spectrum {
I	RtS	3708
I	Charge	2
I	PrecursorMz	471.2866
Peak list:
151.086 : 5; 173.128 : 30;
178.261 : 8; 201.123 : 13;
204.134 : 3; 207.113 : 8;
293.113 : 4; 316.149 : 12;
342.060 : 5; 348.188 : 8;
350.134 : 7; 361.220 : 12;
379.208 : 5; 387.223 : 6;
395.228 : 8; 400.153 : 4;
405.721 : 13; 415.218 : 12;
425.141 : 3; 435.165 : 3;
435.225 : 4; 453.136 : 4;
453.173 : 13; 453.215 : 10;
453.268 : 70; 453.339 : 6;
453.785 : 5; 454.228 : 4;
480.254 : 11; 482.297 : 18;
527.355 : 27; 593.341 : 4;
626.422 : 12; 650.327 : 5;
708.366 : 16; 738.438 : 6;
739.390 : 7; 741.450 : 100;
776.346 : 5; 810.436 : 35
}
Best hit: SLDVPLIGK, probability 99%
Modified residues: none; Calculated monoisotopic mass: 940.5593 Da; Explained intensity: 42%; Bonds covered: 4 of 8; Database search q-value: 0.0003; Source protein: Neuronal acetylcholine receptor subunit beta-4 (CHRNB4, P30926); Residues: 289-297; Protein's organism: Homo sapiens; Precursor neutral mass: 940.559 Da
Interpreted peaks:
173.128: a(2)
201.123: b(2)
204.134: y(2)
316.149: b(3)
387.223: a(4)
415.218: b(4)
527.355: y(5)
626.422: y(6)
738.438: b(7)
741.450: y(7)

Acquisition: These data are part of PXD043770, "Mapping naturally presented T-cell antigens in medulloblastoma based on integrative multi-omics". Sample organism: Homo sapiens. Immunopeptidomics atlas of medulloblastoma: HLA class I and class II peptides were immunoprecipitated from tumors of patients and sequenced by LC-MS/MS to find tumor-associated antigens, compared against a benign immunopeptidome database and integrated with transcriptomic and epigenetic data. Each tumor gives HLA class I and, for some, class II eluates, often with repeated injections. Sample details: material: brain tumor tissue; clinical group: medulloblastoma; extract: HLA class I immunoprecipitation (W6/32). A protease was not used on the sample before the peptides were measured. Instrument and fragmentation method: Orbitrap Fusion Lumos, CID.